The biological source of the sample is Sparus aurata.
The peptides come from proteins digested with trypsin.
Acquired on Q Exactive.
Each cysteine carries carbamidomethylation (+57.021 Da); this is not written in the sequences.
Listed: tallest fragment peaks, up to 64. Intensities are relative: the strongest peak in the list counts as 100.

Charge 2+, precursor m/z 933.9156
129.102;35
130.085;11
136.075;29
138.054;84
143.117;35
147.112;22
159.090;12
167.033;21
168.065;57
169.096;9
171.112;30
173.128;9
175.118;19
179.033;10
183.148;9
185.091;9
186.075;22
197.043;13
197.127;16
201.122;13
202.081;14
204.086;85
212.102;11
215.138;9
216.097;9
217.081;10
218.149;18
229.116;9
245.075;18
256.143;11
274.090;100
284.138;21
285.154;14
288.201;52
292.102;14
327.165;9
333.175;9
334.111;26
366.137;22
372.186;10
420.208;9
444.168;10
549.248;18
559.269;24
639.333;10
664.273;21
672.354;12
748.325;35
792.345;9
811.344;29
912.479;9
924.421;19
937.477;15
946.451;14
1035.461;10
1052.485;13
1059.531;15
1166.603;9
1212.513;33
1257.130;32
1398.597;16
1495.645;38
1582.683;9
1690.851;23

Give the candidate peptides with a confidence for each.
- AVNSPWCQLFDESDAK: 99%

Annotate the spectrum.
[(147.112, "y1"), (218.149, "y2"), (333.175, "y3"), (420.208, "y4"), (549.248, "y5"), (664.273, "y6"), (811.344, "y7"), (924.421, "y8"), (1052.485, "y9"), (1212.513, "y10"), (1398.597, "y11"), (1495.645, "y12"), (748.325, "y12++"), (1582.683, "y13"), (171.112, "b2"), (285.154, "b3"), (372.186, "b4"), (129.102, "y1-H2O"), (130.085, "y1-NH3"), (201.122, "y2-NH3"), (1035.461, "y9-NH3"), (143.117, "a2"), (444.168, "PWC internal"), (159.090, "imm. W")]